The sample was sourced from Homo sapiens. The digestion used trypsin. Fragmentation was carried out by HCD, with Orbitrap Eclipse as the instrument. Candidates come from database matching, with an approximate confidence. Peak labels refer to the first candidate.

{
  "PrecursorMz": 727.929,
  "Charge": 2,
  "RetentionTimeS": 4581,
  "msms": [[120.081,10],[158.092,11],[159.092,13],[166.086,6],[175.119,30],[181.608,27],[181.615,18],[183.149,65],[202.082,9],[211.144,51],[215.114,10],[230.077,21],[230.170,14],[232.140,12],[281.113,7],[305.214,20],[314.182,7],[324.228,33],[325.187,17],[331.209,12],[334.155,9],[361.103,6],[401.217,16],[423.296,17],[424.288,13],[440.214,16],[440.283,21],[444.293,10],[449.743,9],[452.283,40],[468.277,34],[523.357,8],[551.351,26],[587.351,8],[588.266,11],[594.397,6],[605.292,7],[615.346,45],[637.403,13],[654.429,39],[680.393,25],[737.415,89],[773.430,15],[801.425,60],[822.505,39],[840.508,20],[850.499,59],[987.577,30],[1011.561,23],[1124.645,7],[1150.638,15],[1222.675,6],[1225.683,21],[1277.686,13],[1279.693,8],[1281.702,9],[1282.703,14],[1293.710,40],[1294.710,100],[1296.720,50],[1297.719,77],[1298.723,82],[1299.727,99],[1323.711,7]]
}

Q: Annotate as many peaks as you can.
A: 801.425 = b3 | 615.346 = b2 | 654.429 = y6 | 468.277 = b1 | 324.228 = PLL internal | 987.577 = y8 | 175.119 = y1 | 1011.561 = b5 | 440.283 = a1 | 305.214 = whole tag | 840.508 = y7 | 423.296 = PLLV internal | 773.430 = a3 | 637.403 = y6-NH3 | 159.092 = immonium W | 331.209 = y3 | 232.140 = y2 | 158.092 = y1-NH3 | 120.081 = immonium F | 215.114 = y2-NH3 | 444.293 = y4 | 587.351 = a2 | 1124.645 = b6 | 314.182 = y3-NH3

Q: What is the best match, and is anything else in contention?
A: [+304.2071]-YFWPLLVGR 0.99

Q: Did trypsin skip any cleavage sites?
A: Zero missed sites.

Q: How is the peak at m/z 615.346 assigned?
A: m/z 615.346: b2, the first 2 residues (YF), charge 1+.